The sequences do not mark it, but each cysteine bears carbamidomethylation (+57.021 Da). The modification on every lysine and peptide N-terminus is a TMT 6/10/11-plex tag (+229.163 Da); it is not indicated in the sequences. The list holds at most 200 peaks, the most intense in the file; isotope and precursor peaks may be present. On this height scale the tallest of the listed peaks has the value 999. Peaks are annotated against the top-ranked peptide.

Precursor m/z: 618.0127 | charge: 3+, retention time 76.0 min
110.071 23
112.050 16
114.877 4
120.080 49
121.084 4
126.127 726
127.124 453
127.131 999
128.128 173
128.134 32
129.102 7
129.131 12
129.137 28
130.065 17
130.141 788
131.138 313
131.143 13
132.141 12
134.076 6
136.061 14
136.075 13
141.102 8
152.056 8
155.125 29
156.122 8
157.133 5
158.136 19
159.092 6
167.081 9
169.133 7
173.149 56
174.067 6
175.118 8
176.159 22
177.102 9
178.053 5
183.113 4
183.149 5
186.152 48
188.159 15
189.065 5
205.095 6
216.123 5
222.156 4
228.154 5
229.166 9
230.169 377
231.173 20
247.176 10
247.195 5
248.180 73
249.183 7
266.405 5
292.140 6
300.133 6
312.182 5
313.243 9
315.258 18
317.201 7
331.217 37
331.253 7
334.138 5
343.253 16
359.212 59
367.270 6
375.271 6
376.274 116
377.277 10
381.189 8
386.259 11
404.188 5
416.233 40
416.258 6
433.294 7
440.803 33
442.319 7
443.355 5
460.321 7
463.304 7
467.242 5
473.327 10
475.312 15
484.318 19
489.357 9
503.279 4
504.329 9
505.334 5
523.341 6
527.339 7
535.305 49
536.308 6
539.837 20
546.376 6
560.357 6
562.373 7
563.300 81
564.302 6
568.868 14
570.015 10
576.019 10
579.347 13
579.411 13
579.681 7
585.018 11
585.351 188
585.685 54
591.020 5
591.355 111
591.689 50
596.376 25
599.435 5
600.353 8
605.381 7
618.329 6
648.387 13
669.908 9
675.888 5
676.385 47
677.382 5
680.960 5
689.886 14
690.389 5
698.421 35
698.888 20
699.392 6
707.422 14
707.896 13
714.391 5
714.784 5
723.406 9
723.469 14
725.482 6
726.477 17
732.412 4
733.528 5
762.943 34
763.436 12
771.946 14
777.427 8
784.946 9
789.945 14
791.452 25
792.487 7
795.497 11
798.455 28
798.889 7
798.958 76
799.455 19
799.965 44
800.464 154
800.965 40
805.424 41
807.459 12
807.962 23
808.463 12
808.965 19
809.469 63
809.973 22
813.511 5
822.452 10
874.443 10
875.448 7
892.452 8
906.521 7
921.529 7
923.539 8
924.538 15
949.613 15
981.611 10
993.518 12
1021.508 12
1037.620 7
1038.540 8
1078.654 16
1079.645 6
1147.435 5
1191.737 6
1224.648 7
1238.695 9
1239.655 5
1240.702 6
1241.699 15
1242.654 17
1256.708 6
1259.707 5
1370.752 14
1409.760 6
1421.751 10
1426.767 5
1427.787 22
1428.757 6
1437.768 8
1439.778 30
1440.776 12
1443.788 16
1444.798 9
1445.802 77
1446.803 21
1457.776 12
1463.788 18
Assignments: 376.27 = y1 +K; 733.53 = y2 +K; 367.27 = y2^2+; 440.80 = y3^2+ +F; 359.21 = b1 +E; 416.23 = b2 +G; 563.30 = b3 +F; 676.39 = b4 +L; 805.42 = b5 +E; 949.61 = y4-H3PO4; 475.31 = y4-H3PO4^2+; 1078.65 = y5-H3PO4; 539.84 = y5-H3PO4^2+; 1191.74 = y6-H3PO4; 596.38 = y6-H3PO4^2+; 669.91 = y7-H3PO4^2+; 698.42 = y8-H3PO4^2+; 874.44 = b6-H3PO4; 1021.51 = b7-H3PO4; 689.89 = b8-H3PO4^2+; 331.22 = a1; 535.31 = a3; 648.39 = a4; 777.43 = a5; 585.35 = precursor-H3PO4^3+; 120.08 = F immonium; 230.17 = whole tag; 126.13 = tag reporter; 127.12 = tag reporter; 127.13 = tag reporter; 128.13 = tag reporter; 128.13 = tag reporter; 129.13 = tag reporter; 129.14 = tag reporter; 130.14 = tag reporter; 131.14 = tag reporter; 131.14 = tag reporter; 121.08 = F immonium isotope; 132.14 = tag reporter isotope; 231.17 = whole tag isotope; 377.28 = y1 isotope; 536.31 = a3 isotope; 564.30 = b3 isotope; 585.69 = precursor-H3PO4^3+ isotope; 677.38 = b4 isotope; 690.39 = b8-H3PO4^2+ isotope; 875.45 = b6-H3PO4 isotope
Candidate: EGFLES[Phospho]FKK, probability 0.99
Formula: C75[13C]12H138N14[15N]3O24P
Monoisotopic mass: 1851.0152 Da
Backbone bonds with an ion: 8 of 8

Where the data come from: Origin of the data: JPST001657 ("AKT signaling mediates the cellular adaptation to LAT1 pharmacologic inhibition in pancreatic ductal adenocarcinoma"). Organism(s): Homo sapiens. Peptides were produced with trypsin as the protease. Acquired on Q Exactive.